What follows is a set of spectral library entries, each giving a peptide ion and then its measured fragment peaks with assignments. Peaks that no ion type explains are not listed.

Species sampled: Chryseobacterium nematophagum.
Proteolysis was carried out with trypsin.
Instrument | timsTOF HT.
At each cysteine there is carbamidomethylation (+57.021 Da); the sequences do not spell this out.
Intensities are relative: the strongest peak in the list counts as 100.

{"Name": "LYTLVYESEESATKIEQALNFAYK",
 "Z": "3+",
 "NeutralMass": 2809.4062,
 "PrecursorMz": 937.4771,
 "masses": [277.156,360.188,378.205,473.279,491.285,528.285,562.361,590.362,662.865,826.441,954.507,1083.561,1267.640,1841.927,1928.968,2039.000,2058.003,2221.064,2320.140,2433.223],
 "heights": [5,14,18,7,4,6,6,6,6,7,8,9,16,7,26,9,42,100,85,44],
 "ion": ["b2","b3-H2O","b3","b4-H2O","b4","y4","a5","b5","y11²⁺","y7","y8","y9","y22²⁺","y16","y17","b18-NH3","y18","y19","y20","y21"]}
How sure: high

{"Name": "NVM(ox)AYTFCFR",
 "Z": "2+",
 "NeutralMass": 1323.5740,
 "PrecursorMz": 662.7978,
 "masses": [322.186,361.155,432.194,482.218,630.798,631.297,730.336,893.401,964.435,1047.475,1094.455,1111.473,1210.535],
 "heights": [80,21,9,9,13,18,89,70,100,33,12,68,9],
 "ion": ["y2","b3","b4","y3","precursor-CH4SO²⁺","precursor-CH4SO²⁺ iso1","y5","y6","y7","y8-CH4SO","y8-NH3","y8","y9"]}
How sure: high

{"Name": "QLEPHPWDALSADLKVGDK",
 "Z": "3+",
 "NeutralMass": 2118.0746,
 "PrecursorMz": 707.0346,
 "masses": [319.160,387.721,399.168,418.226,493.230,523.298,546.329,588.277,659.413,756.424,774.431,826.420,845.473,871.394,932.506,978.492,986.439,1003.459,1045.589,1056.491,1057.473,1074.497,1116.621,1169.557,1442.674,1514.786,1633.833,1748.908,1859.934,1877.942,1991.016,2119.095],
 "heights": [11,18,11,19,13,11,14,15,41,15,53,10,53,13,65,10,29,9,10,31,94,18,20,18,14,100,15,78,14,23,22,48],
 "ion": ["y3","y7²⁺","int. PWD","y4","b8-H2O²⁺","y10²⁺","y5","b5-NH3","y6","y7-H2O","y7","y15²⁺","y8","b7-NH3","y9","b18-NH3²⁺","b8-NH3","b8","y10","b9-H2O","b9-NH3","b9","y11","b10-H2O","b13-H2O","y14","y15-H2O","y16","y17-H2O","y17","y18","precursor"]}
How sure: high